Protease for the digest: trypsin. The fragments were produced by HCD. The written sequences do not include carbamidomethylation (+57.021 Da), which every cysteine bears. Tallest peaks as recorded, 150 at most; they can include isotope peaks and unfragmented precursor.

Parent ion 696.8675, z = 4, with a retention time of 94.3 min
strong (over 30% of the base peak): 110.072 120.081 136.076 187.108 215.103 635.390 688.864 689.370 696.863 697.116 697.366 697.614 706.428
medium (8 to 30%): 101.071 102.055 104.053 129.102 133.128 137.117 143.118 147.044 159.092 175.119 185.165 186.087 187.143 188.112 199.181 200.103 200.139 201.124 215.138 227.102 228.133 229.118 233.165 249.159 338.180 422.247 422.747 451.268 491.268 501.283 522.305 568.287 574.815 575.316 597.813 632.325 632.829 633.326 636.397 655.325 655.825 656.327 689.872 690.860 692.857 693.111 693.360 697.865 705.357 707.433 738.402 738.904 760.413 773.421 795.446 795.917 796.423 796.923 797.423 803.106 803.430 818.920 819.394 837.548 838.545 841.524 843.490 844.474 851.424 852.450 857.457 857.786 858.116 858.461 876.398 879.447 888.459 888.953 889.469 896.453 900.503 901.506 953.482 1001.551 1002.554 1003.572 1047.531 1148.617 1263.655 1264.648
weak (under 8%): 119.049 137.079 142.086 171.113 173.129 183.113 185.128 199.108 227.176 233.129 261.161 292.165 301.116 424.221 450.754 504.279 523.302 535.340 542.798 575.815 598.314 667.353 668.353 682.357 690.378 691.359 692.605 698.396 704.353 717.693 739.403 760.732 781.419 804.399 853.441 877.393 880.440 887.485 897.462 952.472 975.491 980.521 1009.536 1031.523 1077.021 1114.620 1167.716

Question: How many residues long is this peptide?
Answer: Number of residues: 24.

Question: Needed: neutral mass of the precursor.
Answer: First m/z − 1.00728, then × 4: 2783.441 Da.

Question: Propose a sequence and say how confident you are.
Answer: DVYKKFDLGQDVIDFTGHALALYR, probability 0.99

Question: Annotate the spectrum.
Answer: 175.12 y1, 338.18 y2, 451.27 y3, 522.31 y4, 635.39 y5, 706.43 y6, 843.49 y7, 422.25 y7 2+, 900.50 y8, 450.75 y8 2+, 1001.55 y9, 501.28 y9 2+, 1148.62 y10, 574.82 y10 2+, 1263.66 y11, 632.33 y11 2+, 688.86 y12 2+, 738.40 y13 2+, 795.92 y14 2+, 888.46 y16 2+, 760.41 y20 3+, 803.11 y21 3+, 857.46 y22 3+, 215.10 b2, 781.42 b6, 896.45 b7, 1009.54 b8, 597.81 b10 2+, 655.33 b11 2+, 818.92 b14 2+, 851.42 y15-NH3 2+, 879.45 y16-H2O 2+, 187.11 a2, 692.61 parent-NH3 4+, 696.86 parent 4+, 143.12 LG-CO internal, 171.11 LG internal, 185.13 AL internal, 186.09 GQ internal, 201.12 DL-CO internal, 229.12 DL internal, 292.17 YK internal, 301.12 GQD internal, 504.28 KFDL internal, 101.07 immonium Q, 110.07 immonium H, 120.08 immonium F, 136.08 immonium Y, 137.08 immonium Y 13C, 188.11 a2 13C, 422.75 y7 2+ 13C, 575.32 y10 2+ 13C, 575.82 y10 2+ 13C2, 598.31 b10 2+ 13C, 632.83 y11 2+ 13C, 633.33 y11 2+ 13C2, 636.40 y5 13C, 655.83 b11 2+ 13C, 656.33 b11 2+ 13C2, 689.37 y12 2+ 13C, 689.87 y12 2+ 13C2, 690.38 y12 2+ 13C3, 692.86 parent-NH3 4+ 13C, 693.11 parent-NH3 4+ 13C2, 693.36 parent-NH3 4+ 13C3, 697.12 parent 4+ 13C, 697.37 parent 4+ 13C2, 697.61 parent 4+ 13C3, 707.43 y6 13C, 738.90 y13 2+ 13C, 739.40 y13 2+ 13C2, 796.42 y14 2+ 13C, 796.92 y14 2+ 13C2, 797.42 y14 2+ 13C3, 857.79 y22 3+ 13C, 858.12 y22 3+ 13C2, 888.95 y16 2+ 13C, 897.46 b7 13C, 901.51 y8 13C, 1002.55 y9 13C, 1264.65 y11 13C

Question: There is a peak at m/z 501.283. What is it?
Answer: Identity of m/z 501.283: y9 2+ - the last 9 residues (TGHALALYR), charge 2+.